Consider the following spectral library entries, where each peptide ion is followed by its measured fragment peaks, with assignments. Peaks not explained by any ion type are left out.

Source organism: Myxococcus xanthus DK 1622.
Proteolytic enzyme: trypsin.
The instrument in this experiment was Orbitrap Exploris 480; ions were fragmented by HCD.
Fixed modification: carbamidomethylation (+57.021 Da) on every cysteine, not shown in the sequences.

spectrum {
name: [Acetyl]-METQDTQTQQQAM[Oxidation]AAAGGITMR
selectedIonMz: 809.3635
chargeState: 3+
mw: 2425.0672
257.125 | 13 = int(QQ)
290.117 | 11 = int(AM[Oxidation]A)
303.101 | 39 = b2
306.160 | 10 = y2
345.140 | 22 = int(TQD)
386.138 | 19 = b3-H2O
404.149 | 30 = b3
407.209 | 28 = y3
474.184 | 10 = int(ETQD)
514.195 | 12 = b4-H2O
577.318 | 20 = y5
634.335 | 100 = y6
652.312 | 11 = y13-H2O^2
705.373 | 99 = y7
748.283 | 16 = b6
776.409 | 70 = y8
847.446 | 67 = y9
930.482 | 18 = y10-CH4SO
994.481 | 48 = y10
1001.522 | 17 = y11-CH4SO
1065.522 | 43 = y11
1193.581 | 24 = y12
1321.640 | 17 = y13
}
Confidence: 0.99

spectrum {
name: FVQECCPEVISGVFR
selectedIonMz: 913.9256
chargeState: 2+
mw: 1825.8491
258.108 | 20 = int(QE)
322.187 | 11 = y2
375.203 | 26 = b3
418.140 | 15 = int(QEC)
478.278 | 11 = y4
504.246 | 18 = b4
565.309 | 51 = y5
678.393 | 32 = y6
777.461 | 17 = y7
781.859 | 31 = y13-H2O^2
782.359 | 33 = y13-NH3^2
790.866 | 30 = y13^2
1003.558 | 100 = y9
1163.586 | 43 = y10
1323.622 | 47 = y11
1452.663 | 40 = y12
1580.727 | 19 = y13
}
Confidence: 0.90

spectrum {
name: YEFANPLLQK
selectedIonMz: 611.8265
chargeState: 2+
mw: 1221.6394
258.146 | 19 = y2-NH3
265.119 | 100 = a2
293.113 | 78 = b2
598.393 | 61 = y5
712.434 | 30 = y6
930.539 | 86 = y8
1059.581 | 20 = y9
}
Confidence: 0.99

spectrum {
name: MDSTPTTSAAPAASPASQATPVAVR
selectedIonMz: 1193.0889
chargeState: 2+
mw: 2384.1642
274.188 | 2 = y2
345.225 | 5 = y3
417.143 | 3 = b4-H2O
458.226 | 3 = int(PTTSA)
529.263 | 10 = int(PTTSAA)
541.347 | 17 = y5
633.255 | 2 = b6
642.395 | 5 = y6
711.886 | 3 = y15^2
713.431 | 4 = y7
716.292 | 3 = b7-H2O
803.327 | 3 = b8-H2O
874.361 | 6 = b9-H2O
892.373 | 5 = b9
945.399 | 13 = b10-H2O
963.409 | 12 = b10
976.017 | 11 = y21^2
976.517 | 15 = y21^2 iso1
1096.612 | 21 = y11
1183.644 | 16 = y12
1202.540 | 2 = b13
1254.685 | 8 = y13
1289.569 | 3 = b14
1325.716 | 3 = y14
1422.773 | 100 = y15
1493.810 | 24 = y16
1564.843 | 11 = y17
1651.884 | 12 = y18
1951.031 | 5 = y21
}
Confidence: 0.99